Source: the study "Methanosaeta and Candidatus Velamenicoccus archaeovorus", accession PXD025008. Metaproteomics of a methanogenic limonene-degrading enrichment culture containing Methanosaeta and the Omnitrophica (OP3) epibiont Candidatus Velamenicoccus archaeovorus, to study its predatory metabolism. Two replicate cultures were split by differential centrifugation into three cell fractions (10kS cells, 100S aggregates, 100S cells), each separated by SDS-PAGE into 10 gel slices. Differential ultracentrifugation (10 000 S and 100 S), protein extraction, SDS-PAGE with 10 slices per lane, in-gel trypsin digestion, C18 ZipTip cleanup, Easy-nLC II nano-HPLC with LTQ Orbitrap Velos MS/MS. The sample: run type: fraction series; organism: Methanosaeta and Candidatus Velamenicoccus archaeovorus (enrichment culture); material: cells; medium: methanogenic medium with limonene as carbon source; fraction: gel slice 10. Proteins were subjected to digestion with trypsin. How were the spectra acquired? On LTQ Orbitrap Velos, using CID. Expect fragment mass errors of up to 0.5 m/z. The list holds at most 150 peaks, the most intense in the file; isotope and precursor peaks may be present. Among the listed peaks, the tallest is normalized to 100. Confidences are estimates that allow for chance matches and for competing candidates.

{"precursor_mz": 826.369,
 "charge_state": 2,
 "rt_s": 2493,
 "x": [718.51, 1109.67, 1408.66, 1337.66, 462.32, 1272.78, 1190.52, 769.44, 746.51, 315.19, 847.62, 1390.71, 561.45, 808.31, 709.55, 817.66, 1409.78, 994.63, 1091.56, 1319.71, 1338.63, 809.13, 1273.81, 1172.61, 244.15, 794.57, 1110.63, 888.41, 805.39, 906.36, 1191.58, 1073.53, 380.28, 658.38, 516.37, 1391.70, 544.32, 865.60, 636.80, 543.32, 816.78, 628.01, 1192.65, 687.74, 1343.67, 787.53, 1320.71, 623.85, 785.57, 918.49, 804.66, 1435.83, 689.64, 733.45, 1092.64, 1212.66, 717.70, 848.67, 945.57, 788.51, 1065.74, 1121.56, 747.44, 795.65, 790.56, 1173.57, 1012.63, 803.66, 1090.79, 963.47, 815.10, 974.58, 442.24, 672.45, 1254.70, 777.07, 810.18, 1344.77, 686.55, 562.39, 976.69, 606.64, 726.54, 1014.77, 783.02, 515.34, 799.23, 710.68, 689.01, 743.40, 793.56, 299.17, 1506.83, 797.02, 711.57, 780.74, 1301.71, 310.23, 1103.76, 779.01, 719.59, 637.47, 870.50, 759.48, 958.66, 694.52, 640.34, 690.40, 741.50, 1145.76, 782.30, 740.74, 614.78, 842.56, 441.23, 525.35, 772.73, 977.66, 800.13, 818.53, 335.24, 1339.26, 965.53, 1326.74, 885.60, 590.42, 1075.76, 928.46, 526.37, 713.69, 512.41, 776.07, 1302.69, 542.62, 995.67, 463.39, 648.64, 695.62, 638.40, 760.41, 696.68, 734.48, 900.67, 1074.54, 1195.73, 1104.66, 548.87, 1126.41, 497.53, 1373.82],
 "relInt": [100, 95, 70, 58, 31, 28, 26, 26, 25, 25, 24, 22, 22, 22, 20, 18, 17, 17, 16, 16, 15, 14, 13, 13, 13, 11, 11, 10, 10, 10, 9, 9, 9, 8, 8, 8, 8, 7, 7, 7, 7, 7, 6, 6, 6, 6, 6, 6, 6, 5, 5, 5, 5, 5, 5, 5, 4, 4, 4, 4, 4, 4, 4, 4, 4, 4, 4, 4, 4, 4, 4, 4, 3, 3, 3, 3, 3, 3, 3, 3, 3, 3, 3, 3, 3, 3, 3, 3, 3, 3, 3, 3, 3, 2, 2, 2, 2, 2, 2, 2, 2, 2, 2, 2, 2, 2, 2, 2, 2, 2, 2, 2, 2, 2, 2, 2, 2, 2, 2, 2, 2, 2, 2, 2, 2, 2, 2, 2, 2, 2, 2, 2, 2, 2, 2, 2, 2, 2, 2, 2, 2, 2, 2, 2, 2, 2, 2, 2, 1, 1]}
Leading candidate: SEYYDM(+15.99)TGQVFAPK
Confidence: 99%
Modified residues: oxidation on M6
Formula: C74H106N16O25S
Calculated monoisotopic mass: 1650.7236 Da
Bond coverage: 11 of 13
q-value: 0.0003
Neutral mass: 1650.723 Da
Matched peaks: 244.15 (y2); 315.19 (y3); 380.28 (b3); 462.32 (y4); 463.39 (y4 M+1); 515.34 (a4); 543.32 (b4); 561.45 (y5); 562.39 (y5 M+1); 640.34 (b5-H2O); 658.38 (b5); 672.45 (y6-NH3); 689.64 (y6); 709.55 (y12-H2O^2+); 718.51 (y12^2+); 746.51 (y7); 747.44 (y7 M+1); 805.39 (b6); 817.66 (precursor-H2O^2+); 847.62 (y8); 848.67 (y8 M+1); 888.41 (b7-H2O); 906.36 (b7); 963.47 (b8); 994.63 (y9); 995.67 (y9 M+1); 1073.53 (b9-H2O); 1091.56 (b9); 1109.67 (y10); 1110.63 (y10 M+1); 1172.61 (b10-H2O); 1190.52 (b10); 1191.58 (b10 M+1); 1254.70 (y11-H2O); 1272.78 (y11); 1273.81 (y11 M+1); 1319.71 (b11-H2O); 1337.66 (b11); 1338.63 (b11 M+1); 1390.71 (b12-H2O); 1408.66 (b12); 1409.78 (b12 M+1); 1435.83 (y12)